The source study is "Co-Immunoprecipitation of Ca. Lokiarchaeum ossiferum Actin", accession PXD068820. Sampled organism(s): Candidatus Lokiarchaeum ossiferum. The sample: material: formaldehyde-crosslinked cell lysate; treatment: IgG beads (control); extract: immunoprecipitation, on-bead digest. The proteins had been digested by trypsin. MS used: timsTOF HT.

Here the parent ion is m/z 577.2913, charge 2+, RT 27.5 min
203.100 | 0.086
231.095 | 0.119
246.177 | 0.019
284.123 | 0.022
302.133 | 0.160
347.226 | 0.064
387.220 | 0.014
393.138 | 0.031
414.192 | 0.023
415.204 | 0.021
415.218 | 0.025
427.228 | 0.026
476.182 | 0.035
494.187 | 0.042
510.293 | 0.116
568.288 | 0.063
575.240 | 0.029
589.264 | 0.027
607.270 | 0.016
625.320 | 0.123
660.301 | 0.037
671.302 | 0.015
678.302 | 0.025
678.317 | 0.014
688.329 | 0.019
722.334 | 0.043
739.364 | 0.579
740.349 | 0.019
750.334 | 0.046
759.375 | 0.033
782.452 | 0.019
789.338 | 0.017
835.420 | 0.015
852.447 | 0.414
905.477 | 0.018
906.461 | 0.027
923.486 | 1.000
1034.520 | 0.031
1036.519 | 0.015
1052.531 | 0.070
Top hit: TEAINDYTVK
Confidence: firm, 99%
Also possible: none
Modifications: none
Cleavages seen: 8 of 9
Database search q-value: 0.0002
From protein: Solute-binding protein family 5 domain-containing protein (NEF87_002286, A0ABY6HR69)
Taxon: Candidatus Lokiarchaeum
Residues whose order the peaks leave open: V9-K10
Fragment assignments: 203.10 [a2] | 231.10 [b2] | 246.18 [y2] | 284.12 [b3-H2O] | 302.13 [b3] | 347.23 [y3] | 393.14 [NDY internal] | 415.22 [b4] | 494.19 [NDYT internal] | 510.29 [y4] | 568.29 [precursor-H2O^2] | 625.32 [y5] | 722.33 [y6-NH3] | 739.36 [y6] | 789.34 [b7-H2O] | 835.42 [y7-NH3] | 852.45 [y7] | 905.48 [y8-H2O] | 906.46 [y8-NH3] | 923.49 [y8] | 1034.52 [y9-H2O] | 1052.53 [y9]